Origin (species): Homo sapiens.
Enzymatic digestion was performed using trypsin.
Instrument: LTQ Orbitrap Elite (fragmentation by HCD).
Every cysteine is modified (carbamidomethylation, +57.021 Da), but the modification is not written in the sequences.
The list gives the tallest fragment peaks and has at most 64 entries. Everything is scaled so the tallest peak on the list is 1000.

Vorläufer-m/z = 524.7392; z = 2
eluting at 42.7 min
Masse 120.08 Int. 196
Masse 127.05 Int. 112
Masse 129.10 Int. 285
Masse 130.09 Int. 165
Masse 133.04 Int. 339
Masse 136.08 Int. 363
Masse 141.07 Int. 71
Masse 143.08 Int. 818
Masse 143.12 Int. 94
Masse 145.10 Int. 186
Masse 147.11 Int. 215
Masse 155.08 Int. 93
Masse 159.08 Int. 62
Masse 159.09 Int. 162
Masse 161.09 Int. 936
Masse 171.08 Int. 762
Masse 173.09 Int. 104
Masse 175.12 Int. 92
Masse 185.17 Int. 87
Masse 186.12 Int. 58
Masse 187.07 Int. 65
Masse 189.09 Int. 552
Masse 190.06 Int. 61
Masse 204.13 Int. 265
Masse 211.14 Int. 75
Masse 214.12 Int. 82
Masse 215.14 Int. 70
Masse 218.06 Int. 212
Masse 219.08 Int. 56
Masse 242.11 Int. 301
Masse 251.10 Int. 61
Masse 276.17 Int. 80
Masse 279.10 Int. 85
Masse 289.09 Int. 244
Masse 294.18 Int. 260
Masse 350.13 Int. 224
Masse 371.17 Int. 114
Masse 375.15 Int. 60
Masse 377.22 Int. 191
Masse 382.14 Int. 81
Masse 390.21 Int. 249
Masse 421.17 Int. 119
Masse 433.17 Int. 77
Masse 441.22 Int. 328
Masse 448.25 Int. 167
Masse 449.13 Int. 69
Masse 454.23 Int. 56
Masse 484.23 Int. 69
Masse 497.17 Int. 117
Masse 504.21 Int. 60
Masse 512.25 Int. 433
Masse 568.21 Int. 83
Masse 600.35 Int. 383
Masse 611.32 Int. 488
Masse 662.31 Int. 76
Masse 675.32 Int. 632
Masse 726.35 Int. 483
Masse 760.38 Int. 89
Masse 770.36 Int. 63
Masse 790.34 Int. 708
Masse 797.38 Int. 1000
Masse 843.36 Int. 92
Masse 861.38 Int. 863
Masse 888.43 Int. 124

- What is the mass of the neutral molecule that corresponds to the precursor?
  By the relation M = (m/z − 1.00728) × 2, M is 1047.464 Da.

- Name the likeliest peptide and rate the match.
  CGACPLWGK 99%

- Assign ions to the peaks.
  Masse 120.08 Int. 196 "none"
Masse 127.05 Int. 112 "none"
Masse 129.10 Int. 285 "y1-H2O"
Masse 130.09 Int. 165 "y1-NH3"
Masse 133.04 Int. 339 "a1"
Masse 136.08 Int. 363 "none"
Masse 141.07 Int. 71 "none"
Masse 143.08 Int. 818 "none"
Masse 143.12 Int. 94 "none"
Masse 145.10 Int. 186 "none"
Masse 147.11 Int. 215 "y1"
Masse 155.08 Int. 93 "none"
Masse 159.08 Int. 62 "none"
Masse 159.09 Int. 162 "Imm-W"
Masse 161.09 Int. 936 "none"
Masse 171.08 Int. 762 "none"
Masse 173.09 Int. 104 "none"
Masse 175.12 Int. 92 "none"
Masse 185.17 Int. 87 "none"
Masse 186.12 Int. 58 "y2-H2O"
Masse 187.07 Int. 65 "none"
Masse 189.09 Int. 552 "none"
Masse 190.06 Int. 61 "a2"
Masse 204.13 Int. 265 "y2"
Masse 211.14 Int. 75 "none"
Masse 214.12 Int. 82 "none"
Masse 215.14 Int. 70 "none"
Masse 218.06 Int. 212 "b2"
Masse 219.08 Int. 56 "none"
Masse 242.11 Int. 301 "none"
Masse 251.10 Int. 61 "none"
Masse 276.17 Int. 80 "none"
Masse 279.10 Int. 85 "none"
Masse 289.09 Int. 244 "b3"
Masse 294.18 Int. 260 "none"
Masse 350.13 Int. 224 "none"
Masse 371.17 Int. 114 "none"
Masse 375.15 Int. 60 "none"
Masse 377.22 Int. 191 "none"
Masse 382.14 Int. 81 "none"
Masse 390.21 Int. 249 "y3"
Masse 421.17 Int. 119 "none"
Masse 433.17 Int. 77 "none"
Masse 441.22 Int. 328 "none"
Masse 448.25 Int. 167 "none"
Masse 449.13 Int. 69 "b4"
Masse 454.23 Int. 56 "none"
Masse 484.23 Int. 69 "none"
Masse 497.17 Int. 117 "none"
Masse 504.21 Int. 60 "none"
Masse 512.25 Int. 433 "none"
Masse 568.21 Int. 83 "none"
Masse 600.35 Int. 383 "y5"
Masse 611.32 Int. 488 "none"
Masse 662.31 Int. 76 "none"
Masse 675.32 Int. 632 "none"
Masse 726.35 Int. 483 "none"
Masse 760.38 Int. 89 "y6"
Masse 770.36 Int. 63 "none"
Masse 790.34 Int. 708 "none"
Masse 797.38 Int. 1000 "none"
Masse 843.36 Int. 92 "none"
Masse 861.38 Int. 863 "none"
Masse 888.43 Int. 124 "y8"